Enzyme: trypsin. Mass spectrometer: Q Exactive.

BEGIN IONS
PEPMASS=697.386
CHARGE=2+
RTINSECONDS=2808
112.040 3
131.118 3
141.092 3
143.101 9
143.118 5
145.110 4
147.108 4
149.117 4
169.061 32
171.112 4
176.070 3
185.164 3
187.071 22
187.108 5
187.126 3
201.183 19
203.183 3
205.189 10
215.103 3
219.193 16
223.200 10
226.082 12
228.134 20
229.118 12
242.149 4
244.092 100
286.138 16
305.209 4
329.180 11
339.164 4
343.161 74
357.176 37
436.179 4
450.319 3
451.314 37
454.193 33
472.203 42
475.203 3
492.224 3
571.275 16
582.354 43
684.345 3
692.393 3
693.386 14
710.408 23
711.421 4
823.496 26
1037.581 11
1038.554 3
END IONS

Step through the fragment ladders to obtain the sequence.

The 2+ precursor at m/z 697.386 corresponds to a neutral mass of 1392.757 Da.

Reading from the C-terminal end, the y series starts at water plus a proton (19.018):
y1 451.314: +432.296 = K(+304.21)
y2 582.354: +131.040 = M
y3 710.408: +128.054 = Q
y4 823.496: +113.088 = L/I
y6 1037.581: +214.085 = a gap consistent with D + V
Step from the last y ion to MH+: 356.18 = residues not identified by this step

b ladder as read from the N-terminus, with a proton (1.007) as the base:
b(n) 187.071: +186.064 = a gap consistent with W, or A + D, or E + G
b(n) 244.092: +57.021 = G
b(n) 357.176: +113.084 = L/I
b(n) 472.203: +115.027 = D
b(n) 571.275: +99.072 = V
b(n) 684.345: +113.070 = L/I
Last b ion to whole peptide (MH+, less water): 691.41 = residues not identified by this step

From these steps alone: <gap 186.064>GLDVLQMK(itraq8). L stands for leucine or isoleucine, which have the same mass.

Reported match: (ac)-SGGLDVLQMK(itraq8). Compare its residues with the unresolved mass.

186.064 = (ac)-SG (calculated 186.064)
Whole peptide: calculated 1392.759 Da, measured 1392.757.

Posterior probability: 99%
Labelled peaks:
143.118  internal-GL-CO
169.061  b2-H2O
171.112  internal-GL
187.071  b2
187.108  internal-DV-CO
215.103  internal-DV
226.082  b3-H2O
228.134  internal-GGL
229.118  internal-LD
242.149  internal-LQ
244.092  b3
286.138  internal-GLD
305.209  tag ion
329.180  a4
339.164  b4-H2O
343.161  internal-GGLD
357.176  b4
451.314  y1
454.193  b5-H2O
472.203  b5
571.275  b6
582.354  y2
684.345  b7
693.386  y3-NH3
710.408  y3
823.496  y4
1037.581  y6